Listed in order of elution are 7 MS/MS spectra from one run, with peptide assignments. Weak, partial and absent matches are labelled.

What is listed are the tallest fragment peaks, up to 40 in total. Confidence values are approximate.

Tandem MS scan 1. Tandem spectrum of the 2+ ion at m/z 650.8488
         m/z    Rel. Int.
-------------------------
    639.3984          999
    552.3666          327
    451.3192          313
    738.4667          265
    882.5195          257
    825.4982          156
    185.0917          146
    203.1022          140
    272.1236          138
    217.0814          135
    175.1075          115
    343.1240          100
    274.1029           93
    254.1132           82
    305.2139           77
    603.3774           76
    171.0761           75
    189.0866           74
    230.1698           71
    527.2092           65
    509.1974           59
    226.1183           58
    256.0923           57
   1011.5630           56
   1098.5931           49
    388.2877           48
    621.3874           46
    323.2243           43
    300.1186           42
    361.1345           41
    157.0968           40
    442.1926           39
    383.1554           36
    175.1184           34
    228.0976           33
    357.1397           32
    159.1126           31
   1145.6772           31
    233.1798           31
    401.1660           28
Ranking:
1. TTSEGSVSTK[TMTpro]: very strong, 99%
Peaks accounted for:
171.0761	internal TS-H2O
175.1075	a2+
185.0917	b2-H2O+
189.0866	internal TS
203.1022	b2+
217.0814	internal SE
256.0923	internal SEG-H2O
272.1236	b3-H2O+
274.1029	internal SEG
305.2139	tag ion
361.1345	internal SEGS
401.1660	b4-H2O+
451.3192	y1+
552.3666	y2+
621.3874	y3-H2O+
639.3984	y3+
738.4667	y4+
825.4982	y5+
882.5195	y6+
1011.5630	y7+
1098.5931	y8+

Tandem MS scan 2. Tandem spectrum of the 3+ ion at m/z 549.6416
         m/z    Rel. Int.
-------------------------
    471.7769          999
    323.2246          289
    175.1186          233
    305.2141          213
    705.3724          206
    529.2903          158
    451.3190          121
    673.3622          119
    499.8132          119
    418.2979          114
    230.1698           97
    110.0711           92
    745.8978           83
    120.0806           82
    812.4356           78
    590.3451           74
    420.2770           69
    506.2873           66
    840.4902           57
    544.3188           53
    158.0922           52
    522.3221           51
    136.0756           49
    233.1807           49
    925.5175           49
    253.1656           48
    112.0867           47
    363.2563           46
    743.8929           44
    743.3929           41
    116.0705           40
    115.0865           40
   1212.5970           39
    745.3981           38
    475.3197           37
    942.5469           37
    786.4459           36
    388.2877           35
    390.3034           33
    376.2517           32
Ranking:
1. [TMTpro]-IGDN[Deamidated]LRELQQR: very strong, 99%
Peaks accounted for:
112.0867	imm R-NH3
158.0922	y1-NH3+
175.1186	y1+
305.2141	tag ion
390.3034	a1+
418.2979	b1+
471.7769	y7++
475.3197	b2+
529.2903	y8++
544.3188	y4+
590.3451	b3+
673.3622	y5+
705.3724	b4+
812.4356	y6-NH3+
925.5175	y7-NH3+
942.5469	y7+
1212.5970	y10-NH3+

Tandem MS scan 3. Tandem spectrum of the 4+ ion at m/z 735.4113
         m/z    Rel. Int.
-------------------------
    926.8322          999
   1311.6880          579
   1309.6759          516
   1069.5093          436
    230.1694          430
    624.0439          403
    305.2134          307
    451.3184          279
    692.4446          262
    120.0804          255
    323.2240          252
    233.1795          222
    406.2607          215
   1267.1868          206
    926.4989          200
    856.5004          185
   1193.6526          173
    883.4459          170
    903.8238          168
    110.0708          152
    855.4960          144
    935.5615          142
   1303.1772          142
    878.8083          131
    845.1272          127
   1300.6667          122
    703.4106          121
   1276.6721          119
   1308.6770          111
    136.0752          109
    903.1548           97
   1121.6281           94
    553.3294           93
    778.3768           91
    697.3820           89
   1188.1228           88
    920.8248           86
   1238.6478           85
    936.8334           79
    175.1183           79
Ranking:
1. [TMTpro]-TFGSGEADC[Carbamidomethyl]GLRPLFE[Methyl]K[TMTpro]K[TMTpro]: very weak, 35%
2. another sequence or form: moderate, 65%
Peaks accounted for:
120.0804	imm F
305.2134	tag ion
406.2607	b1+
451.3184	y1+
553.3294	b2+
624.0439	y10+++
692.4446	y6++
697.3820	b4+
778.3768	b12++
845.1272	y17+++
883.4459	b6+
935.5615	y10++
1069.5093	b8+
1121.6281	y14++
1193.6526	y16++
1267.1868	y17++

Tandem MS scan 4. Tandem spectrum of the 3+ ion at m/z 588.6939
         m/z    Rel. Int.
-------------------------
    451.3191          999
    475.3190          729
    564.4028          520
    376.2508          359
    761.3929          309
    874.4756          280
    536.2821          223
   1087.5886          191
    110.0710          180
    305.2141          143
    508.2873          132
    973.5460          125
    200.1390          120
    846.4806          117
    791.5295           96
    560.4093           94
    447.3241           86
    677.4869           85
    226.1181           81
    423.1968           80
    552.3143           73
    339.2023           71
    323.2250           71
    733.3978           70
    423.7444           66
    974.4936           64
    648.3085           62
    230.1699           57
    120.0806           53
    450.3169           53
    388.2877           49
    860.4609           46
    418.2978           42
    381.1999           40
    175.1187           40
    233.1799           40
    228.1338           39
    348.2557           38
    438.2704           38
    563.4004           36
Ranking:
1. IGDLHPQIVNLLK[TMTpro]: very strong, 98%
Peaks accounted for:
110.0710	imm H
200.1390	internal NL-CO
226.1181	internal PQ
228.1338	internal NL
305.2141	tag ion
339.2023	internal PQI
381.1999	b7++
423.1968	internal GDLH
438.2704	internal PQIV
451.3191	y1+
508.2873	a5+
536.2821	b5+
552.3143	internal PQIVN
564.4028	y2+
677.4869	y3+
733.3978	a7+
761.3929	b7+
791.5295	y4+
846.4806	a8+
874.4756	b8+
973.5460	b9+
1087.5886	b10+

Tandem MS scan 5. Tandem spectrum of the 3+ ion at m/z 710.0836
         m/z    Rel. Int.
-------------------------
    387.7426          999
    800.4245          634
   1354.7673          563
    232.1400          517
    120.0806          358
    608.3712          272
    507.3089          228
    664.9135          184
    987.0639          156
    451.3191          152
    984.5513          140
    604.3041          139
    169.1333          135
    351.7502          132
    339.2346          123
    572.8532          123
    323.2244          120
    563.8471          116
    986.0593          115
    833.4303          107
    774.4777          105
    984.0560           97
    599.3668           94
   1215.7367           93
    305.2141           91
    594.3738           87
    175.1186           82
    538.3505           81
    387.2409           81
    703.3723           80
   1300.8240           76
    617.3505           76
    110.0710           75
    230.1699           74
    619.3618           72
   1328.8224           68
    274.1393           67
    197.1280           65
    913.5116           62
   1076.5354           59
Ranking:
1. [TMTpro]-VRVN[Deamidated]GVLTALPVSVADGR: strong, 90%
Peaks accounted for:
169.1333	internal PV-CO
175.1186	y1+
197.1280	internal PV
232.1400	y2+
305.2141	tag ion
387.7426	b4++
563.8471	b8-H2O++
572.8532	b8++
599.3668	b9-H2O++
604.3041	y6+
608.3712	b9++
664.9135	b10++
703.3723	y7+
774.4777	b4+
800.4245	y8+
913.5116	y9+
984.5513	y10+
1215.7367	b9+
1300.8240	a10+
1328.8224	b10+
1354.7673	y14+

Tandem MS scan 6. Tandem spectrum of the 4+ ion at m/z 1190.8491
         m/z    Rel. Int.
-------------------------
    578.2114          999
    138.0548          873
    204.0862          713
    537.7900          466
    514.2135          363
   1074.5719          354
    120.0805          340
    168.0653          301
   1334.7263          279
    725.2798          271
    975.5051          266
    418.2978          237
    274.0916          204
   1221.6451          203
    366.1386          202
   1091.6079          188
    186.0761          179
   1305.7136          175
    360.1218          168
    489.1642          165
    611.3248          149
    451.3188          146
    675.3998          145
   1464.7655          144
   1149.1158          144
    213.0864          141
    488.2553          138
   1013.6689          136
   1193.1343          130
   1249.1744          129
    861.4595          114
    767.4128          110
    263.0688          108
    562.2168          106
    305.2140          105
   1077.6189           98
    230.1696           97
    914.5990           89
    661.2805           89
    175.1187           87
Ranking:
1. [TMTpro]-LEQGENVFLQATDK[TMTpro]N[Deamidated]SLLGMEGANSIFSGFLLFPDM[Oxidation]EA isolated at M+2: moderate, 80%
2. another sequence or form: very weak, 20%
Peaks accounted for:
120.0805	imm F
213.0864	internal PD
263.0688	internal DM[Oxidation]
305.2140	tag ion
360.1218	internal PDM[Oxidation]
418.2978	b1+
489.1642	internal PDM[Oxidation]E
514.2135	y5-CH4SO+
578.2114	y5+
661.2805	y6-CH4SO+
675.3998	b3+
725.2798	y6+
861.4595	b5+
975.5051	b6+
1074.5719	b7+
1091.6079	b14++
1149.1158	b15++
1221.6451	b8+
1249.1744	b17++
1305.7136	b18++
1334.7263	b9+

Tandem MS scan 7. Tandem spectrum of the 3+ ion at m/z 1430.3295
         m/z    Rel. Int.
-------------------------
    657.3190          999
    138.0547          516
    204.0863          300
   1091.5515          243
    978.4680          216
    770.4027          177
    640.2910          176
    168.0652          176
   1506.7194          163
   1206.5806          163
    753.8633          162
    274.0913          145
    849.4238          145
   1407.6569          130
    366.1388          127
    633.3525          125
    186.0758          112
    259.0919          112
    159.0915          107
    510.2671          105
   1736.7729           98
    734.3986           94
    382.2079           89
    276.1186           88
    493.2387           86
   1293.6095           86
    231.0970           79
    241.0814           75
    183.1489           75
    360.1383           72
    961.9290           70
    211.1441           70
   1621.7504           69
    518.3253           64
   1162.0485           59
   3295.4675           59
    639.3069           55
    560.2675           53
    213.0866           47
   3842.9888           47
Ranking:
1. [TMTpro]-GGVDTDELDSNVDDWEEETIEFFVTEEIIPLGNQE isolated at M+1: strong, 90%
Peaks accounted for:
159.0915	imm W
183.1489	internal IP-CO
211.1441	internal IP
213.0866	internal ET-H2O
231.0970	internal ET
259.0919	y2-NH3+
276.1186	y2+
360.1383	internal EET
382.2079	internal PLGN
510.2671	internal PLGNQ
518.3253	b3+
560.2675	y5+
633.3525	b4+
639.3069	y6-H2O+
640.2910	y6-NH3+
657.3190	y6+
734.3986	b5+
770.4027	y7+
849.4238	b6+
978.4680	b7+
1091.5515	b8+
1206.5806	b9+
1293.6095	b10+
1407.6569	b11+
1506.7194	b12+
1621.7504	b13+
1736.7729	b14+

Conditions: Sample source (organism): Homo sapiens. The proteins were cleaved with trypsin. Instrument used: Orbitrap Exploris 480. Fragmentation used: HCD.